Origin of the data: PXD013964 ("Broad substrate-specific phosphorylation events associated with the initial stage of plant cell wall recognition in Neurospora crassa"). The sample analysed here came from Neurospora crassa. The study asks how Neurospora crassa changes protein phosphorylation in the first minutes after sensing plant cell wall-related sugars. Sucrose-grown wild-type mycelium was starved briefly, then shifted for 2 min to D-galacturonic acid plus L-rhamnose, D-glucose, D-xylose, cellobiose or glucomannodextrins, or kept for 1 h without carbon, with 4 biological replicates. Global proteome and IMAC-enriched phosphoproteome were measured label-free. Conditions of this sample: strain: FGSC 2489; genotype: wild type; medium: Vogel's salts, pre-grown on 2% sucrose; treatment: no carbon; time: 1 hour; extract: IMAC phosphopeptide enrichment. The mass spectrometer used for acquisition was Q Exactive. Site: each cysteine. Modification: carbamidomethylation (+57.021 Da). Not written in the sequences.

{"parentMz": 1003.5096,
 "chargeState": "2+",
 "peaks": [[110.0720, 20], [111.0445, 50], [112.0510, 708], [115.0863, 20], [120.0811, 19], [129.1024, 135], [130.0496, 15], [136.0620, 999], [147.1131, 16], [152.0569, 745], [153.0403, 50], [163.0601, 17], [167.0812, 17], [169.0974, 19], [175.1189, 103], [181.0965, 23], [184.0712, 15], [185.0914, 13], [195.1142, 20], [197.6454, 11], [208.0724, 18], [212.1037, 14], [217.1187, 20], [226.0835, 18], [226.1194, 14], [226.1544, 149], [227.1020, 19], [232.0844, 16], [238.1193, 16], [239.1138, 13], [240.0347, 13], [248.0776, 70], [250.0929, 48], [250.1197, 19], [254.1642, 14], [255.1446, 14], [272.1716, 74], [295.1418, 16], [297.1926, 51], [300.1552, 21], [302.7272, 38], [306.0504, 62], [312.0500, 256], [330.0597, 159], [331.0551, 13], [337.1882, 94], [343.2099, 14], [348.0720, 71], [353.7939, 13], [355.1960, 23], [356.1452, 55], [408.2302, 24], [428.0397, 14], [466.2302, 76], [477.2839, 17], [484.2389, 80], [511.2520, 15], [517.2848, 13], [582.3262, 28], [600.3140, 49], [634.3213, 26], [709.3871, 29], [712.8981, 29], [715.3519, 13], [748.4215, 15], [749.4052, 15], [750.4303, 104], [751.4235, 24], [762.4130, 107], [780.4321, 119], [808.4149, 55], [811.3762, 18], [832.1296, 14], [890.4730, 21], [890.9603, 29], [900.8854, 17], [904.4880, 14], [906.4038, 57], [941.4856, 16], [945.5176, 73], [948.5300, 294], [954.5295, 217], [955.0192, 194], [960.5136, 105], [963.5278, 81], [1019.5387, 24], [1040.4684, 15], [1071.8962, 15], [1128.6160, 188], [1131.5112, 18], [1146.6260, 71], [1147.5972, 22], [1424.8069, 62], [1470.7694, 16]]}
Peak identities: 948.5300 -> y10; 954.5295 -> prec-H3PO4 2+; 955.0192 -> prec-H3PO4 2+ isotope; 1128.6160 -> y12-H3PO4; 226.1544 -> b2; 780.4321 -> b7; 762.4130 -> b7-H2O; 960.5136 -> b9-H3PO4; 750.4303 -> y8; 175.1189 -> y1; 337.1882 -> b3-H2O; 484.2389 -> b4; 466.2302 -> b4-H2O; 272.1716 -> y2; 1424.8069 -> y15-H3PO4; 356.1452 -> PEE internal; 297.1926 -> PKA internal; 890.9603 -> y18-H3PO4 2+ isotope; 709.3871 -> b6; 712.8981 -> y15-H3PO4 2+; 582.3262 -> y6; 408.2302 -> PAPAA internal; 751.4235 -> y8 isotope; 355.1960 -> b3; 890.4730 -> y18-H3PO4 2+; 1040.4684 -> b9-H2O; 343.2099 -> y3; 254.1642 -> y2-H2O; 255.1446 -> y2-NH3
Proposed peptide: KPEEPKAPT[+79.9663]PTPAPAAAPR
Assignment confidence: 99%
Calculated mass: 2005.0034 Da | Mass error: +0.6 ppm | Explained intensity: 34% | Backbone bonds with an ion: 11 of 18 | Measured neutral mass: 2005.005 Da | Residues whose order the peaks leave open: K1-P2, P5-K6, P8-T9, P10-T11, P12-A13, P14-A16